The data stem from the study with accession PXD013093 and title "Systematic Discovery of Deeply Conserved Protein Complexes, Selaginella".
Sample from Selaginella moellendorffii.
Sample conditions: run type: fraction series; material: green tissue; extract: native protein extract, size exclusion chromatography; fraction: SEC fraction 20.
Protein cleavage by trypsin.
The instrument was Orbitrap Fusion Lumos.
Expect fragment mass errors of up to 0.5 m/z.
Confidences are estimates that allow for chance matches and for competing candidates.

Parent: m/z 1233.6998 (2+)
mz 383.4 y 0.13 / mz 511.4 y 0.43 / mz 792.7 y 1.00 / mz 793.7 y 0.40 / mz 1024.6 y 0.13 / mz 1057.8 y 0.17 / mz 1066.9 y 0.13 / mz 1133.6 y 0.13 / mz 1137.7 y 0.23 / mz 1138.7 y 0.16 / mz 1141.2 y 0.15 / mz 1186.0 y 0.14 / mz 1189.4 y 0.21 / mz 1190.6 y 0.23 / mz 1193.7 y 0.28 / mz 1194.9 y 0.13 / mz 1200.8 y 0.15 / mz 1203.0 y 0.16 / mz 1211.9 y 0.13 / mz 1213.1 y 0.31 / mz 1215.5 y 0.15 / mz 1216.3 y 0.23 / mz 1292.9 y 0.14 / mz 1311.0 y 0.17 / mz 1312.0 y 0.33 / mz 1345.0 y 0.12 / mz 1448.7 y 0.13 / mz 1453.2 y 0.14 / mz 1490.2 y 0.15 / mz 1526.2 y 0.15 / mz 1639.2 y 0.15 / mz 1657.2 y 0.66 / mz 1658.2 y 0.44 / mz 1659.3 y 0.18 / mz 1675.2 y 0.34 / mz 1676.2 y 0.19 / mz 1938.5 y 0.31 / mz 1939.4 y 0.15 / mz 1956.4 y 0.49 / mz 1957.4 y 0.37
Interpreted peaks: 383.4 y4, 511.4 y5 +K, 792.7 y8 +PAL, 1213.1 y12, 1312.0 y13 +V, 1190.6 y23++, 1675.2 b16, 1956.4 b19 +PAL, 1137.7 b11-H2O, 1657.2 b16-H2O, 793.7 y8 isotope, 1658.2 b16-H2O isotope, 1676.2 b16 isotope, 1957.4 b19 isotope
Candidate sequences:
- SLVGLQLDLESVFSSVPALKPPGL | 90%
PTMs: none
Share of listed intensity explained: 57%
Cleavages seen: 6 of 23
From protein: Tocopherol cyclase (SELMODRAFT_143592, D8R4C7)
Position in protein: 372-395
Stretches of unproven order: L2-S11, F13-V16, P17-L19, P21-L24